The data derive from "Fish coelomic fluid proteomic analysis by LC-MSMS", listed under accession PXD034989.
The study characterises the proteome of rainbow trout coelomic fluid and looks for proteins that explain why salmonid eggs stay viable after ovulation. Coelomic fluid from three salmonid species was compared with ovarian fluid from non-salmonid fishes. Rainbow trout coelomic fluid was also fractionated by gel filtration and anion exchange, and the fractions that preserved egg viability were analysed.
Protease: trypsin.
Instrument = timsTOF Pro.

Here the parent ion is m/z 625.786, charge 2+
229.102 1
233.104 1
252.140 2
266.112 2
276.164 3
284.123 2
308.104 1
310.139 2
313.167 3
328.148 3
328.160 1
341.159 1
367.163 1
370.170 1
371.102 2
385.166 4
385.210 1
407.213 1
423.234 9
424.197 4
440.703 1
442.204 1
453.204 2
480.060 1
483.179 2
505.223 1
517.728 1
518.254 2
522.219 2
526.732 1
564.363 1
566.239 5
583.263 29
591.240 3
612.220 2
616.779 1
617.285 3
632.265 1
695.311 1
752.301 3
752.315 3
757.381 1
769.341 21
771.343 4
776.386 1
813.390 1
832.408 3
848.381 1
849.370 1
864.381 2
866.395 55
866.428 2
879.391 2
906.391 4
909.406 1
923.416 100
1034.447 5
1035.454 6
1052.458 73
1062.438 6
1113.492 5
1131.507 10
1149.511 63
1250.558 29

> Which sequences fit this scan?
1. TPEGPWC[Carbamidomethyl]FTR (0.99)

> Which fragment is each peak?
mz,ion
266.112,internal PEG-H2O
276.164,y2
284.123,internal PEG
308.104,internal C[Carbamidomethyl]F
310.139,b3-H2O
328.148,b3
341.159,internal GPW
367.163,b4-H2O
385.166,b4
423.234,y3
453.204,y7-H2O(2+)
517.728,y8-H2O(2+)
526.732,y8(2+)
566.239,y4-NH3
583.263,y4
591.240,internal PWC[Carbamidomethyl]F
616.779,p-H2O(2+)
752.315,y5-NH3
769.341,y5
848.381,y6-H2O
849.370,y6-NH3
866.395,y6
906.391,y7-NH3
923.416,y7
1034.447,y8-H2O
1035.454,y8-H2O isotope
1052.458,y8
1131.507,y9-H2O
1149.511,y9
1250.558,p

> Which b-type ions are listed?
b3 and b4.

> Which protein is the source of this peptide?
Prothrombin (LOC100136077, A0A8C7U7A7, Oncorhynchus mykiss), residues 182 to 191; it is shared, with other genes numbering 7.

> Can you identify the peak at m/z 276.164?
That's y2 at m/z 276.164, in other words the last 2 residues (TR), charge 1+.

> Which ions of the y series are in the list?
y2, y3, y4, y5, y6, y7, y8 and y9.